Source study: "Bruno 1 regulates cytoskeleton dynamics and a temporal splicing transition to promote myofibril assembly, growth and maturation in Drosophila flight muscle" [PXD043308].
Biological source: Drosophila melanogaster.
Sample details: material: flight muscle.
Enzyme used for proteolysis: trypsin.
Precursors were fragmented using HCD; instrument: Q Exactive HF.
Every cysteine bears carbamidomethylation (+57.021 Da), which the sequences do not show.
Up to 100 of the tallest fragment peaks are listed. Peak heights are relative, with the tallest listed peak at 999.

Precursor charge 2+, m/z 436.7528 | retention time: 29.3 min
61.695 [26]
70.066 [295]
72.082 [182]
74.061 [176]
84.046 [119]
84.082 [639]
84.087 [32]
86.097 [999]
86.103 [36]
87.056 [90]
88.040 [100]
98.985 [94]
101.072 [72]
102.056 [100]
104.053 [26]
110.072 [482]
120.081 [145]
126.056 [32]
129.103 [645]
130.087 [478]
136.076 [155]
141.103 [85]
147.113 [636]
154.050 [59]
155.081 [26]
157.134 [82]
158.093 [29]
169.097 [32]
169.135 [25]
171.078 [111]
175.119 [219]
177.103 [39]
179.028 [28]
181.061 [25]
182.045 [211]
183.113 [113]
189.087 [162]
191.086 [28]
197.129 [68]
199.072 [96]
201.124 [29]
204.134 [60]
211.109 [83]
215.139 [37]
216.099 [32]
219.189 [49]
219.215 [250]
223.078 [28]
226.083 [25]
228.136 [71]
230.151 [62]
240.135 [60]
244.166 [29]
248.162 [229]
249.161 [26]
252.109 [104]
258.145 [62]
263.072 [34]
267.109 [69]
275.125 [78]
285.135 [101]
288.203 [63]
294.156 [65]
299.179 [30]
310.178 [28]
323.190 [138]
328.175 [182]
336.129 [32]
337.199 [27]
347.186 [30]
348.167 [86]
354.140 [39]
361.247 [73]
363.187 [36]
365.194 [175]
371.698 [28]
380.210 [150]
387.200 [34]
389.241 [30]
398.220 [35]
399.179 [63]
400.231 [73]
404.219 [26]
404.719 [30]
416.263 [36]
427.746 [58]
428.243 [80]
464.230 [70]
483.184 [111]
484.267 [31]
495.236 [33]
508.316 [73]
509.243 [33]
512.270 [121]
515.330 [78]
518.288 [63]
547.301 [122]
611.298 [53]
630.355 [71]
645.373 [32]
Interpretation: LNHFITK
Reliability: very strong, 99%
Calculated mass: 871.4916 Da
Bond coverage: 6 of 6
Protein: Nuclear protein MDM1 (Dmel\CG17816, A8JQV3)
Protein positions: 292-298
Organism: Drosophila melanogaster
Order not shown by the fragments: none
Peaks accounted for:
  147.113 y1
  248.162 y2
  361.247 y3
  508.316 y4
  645.373 y5
  323.190 y5++
  380.210 y6++
  228.136 b2
  365.194 b3
  512.270 b4
  129.103 y1-H2O
  130.087 y1-NH3
  230.151 y2-H2O
  371.698 y6-NH3++
  211.109 b2-NH3
  347.186 b3-H2O
  348.167 b3-NH3
  495.236 b4-NH3
  337.199 a3
  484.267 a4
  427.746 precursor-H2O++
  428.243 precursor-NH3++
  398.220 internal-HFI
  399.179 internal-NHF
  74.061 T immonium
  84.082 K-NH3 immonium
  86.097 L/I immonium
  87.056 N immonium
  110.072 H immonium
  120.081 F immonium